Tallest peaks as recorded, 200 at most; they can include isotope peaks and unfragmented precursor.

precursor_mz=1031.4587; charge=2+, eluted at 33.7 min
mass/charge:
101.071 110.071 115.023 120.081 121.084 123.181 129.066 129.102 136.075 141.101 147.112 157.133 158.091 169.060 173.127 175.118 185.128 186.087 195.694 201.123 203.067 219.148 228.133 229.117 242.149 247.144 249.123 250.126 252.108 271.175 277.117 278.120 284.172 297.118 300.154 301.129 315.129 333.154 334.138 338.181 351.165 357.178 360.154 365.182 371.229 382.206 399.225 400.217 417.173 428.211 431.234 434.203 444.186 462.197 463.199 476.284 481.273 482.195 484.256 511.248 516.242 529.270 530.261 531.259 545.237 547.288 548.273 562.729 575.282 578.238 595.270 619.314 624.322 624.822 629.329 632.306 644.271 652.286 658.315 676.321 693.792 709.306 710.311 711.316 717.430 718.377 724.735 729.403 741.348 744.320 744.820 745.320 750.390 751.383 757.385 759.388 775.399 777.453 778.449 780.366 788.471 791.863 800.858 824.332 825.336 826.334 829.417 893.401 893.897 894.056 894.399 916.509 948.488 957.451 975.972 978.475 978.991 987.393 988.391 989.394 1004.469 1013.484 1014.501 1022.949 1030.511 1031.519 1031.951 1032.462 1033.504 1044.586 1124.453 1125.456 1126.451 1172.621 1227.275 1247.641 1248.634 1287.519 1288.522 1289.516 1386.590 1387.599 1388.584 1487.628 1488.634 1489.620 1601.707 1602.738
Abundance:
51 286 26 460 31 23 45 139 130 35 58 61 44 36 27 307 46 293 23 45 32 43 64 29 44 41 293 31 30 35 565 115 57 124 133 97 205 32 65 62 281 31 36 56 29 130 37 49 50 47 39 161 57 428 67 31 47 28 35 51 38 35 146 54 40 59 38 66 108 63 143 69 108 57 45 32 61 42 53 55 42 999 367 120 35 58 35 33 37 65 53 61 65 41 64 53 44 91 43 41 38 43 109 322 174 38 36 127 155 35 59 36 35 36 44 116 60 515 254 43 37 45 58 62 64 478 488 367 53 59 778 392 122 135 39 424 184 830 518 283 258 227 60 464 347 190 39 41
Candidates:
* FEGQITVYHYDGGPC(cam)YR	high
Formula: C93H128N24O28S
Theoretical neutral mass: 2060.9051 Da
Explained intensity: 67%
Cleavages seen: 14 of 16
Protein match: Adenylyltransferase and sulfurtransferase MOCS3 (MOCS3, O95396)
Residues: 208-224
Peak labels:
| m/z | ion |
|---|---|
| 175.118 | y1 |
| 338.181 | y2 |
| 595.270 | y4 |
| 652.286 | y5 |
| 709.306 | y6 |
| 824.332 | y7 |
| 987.393 | y8 |
| 1124.453 | y9 |
| 562.729 | y9(2+) |
| 1287.519 | y10 |
| 644.271 | y10(2+) |
| 1386.590 | y11 |
| 693.792 | y11(2+) |
| 1487.628 | y12 |
| 744.320 | y12(2+) |
| 800.858 | y13(2+) |
| 893.401 | y15(2+) |
| 277.117 | b2 |
| 334.138 | b3 |
| 462.197 | b4 |
| 575.282 | b5 |
| 676.321 | b6 |
| 775.399 | b7 |
| 158.091 | y1-17 |
| 578.238 | y4-17 |
| 791.863 | y13-18(2+) |
| 444.186 | b4-18 |
| 658.315 | b6-18 |
| 757.385 | b7-18 |
| 249.123 | a2 |
| 434.203 | a4 |
| 547.288 | a5 |
| 1022.949 | prec-17(2+) |
| 173.127 | internal TV-28 |
| 186.087 | internal GQ |
| 201.123 | internal TV |
| 242.149 | internal QI |
| 297.118 | internal EGQ-18 |
| 301.129 | internal YH |
| 315.129 | internal EGQ |
| 400.217 | internal GQIT |
| 428.211 | internal EGQI |
| 101.071 | Imm-Q |
| 110.071 | Imm-H |
| 120.081 | Imm-F |
| 136.075 | Imm-Y |
| 121.084 | Imm-F isotope |
| 250.126 | a2 isotope |
| 278.120 | b2 isotope |
| 463.199 | b4 isotope |
| 710.311 | y6 isotope |
| 711.316 | y6 2nd isotope |
| 744.820 | y12(2+) isotope |
| 745.320 | y12(2+) 2nd isotope |
| 825.336 | y7 isotope |
| 826.334 | y7 2nd isotope |
| 893.897 | y15(2+) isotope |
| 894.399 | y15(2+) 2nd isotope |
| 988.391 | y8 isotope |
| 989.394 | y8 2nd isotope |
| 1125.456 | y9 isotope |
| 1126.451 | y9 2nd isotope |
| 1288.522 | y10 isotope |
| 1289.516 | y10 2nd isotope |
| 1387.599 | y11 isotope |
| 1488.634 | y12 isotope |

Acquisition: The sample was obtained from Homo sapiens. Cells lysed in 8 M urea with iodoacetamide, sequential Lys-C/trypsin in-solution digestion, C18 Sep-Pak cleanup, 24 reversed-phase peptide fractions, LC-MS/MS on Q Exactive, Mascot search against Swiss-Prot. Recorded for this sample: run type: fraction series; strain: MHCC97H; material: cells; health: hepatocellular carcinoma; method: Q Exactive, data-dependent LC-MS/MS. Ion dissociation was performed by HCD.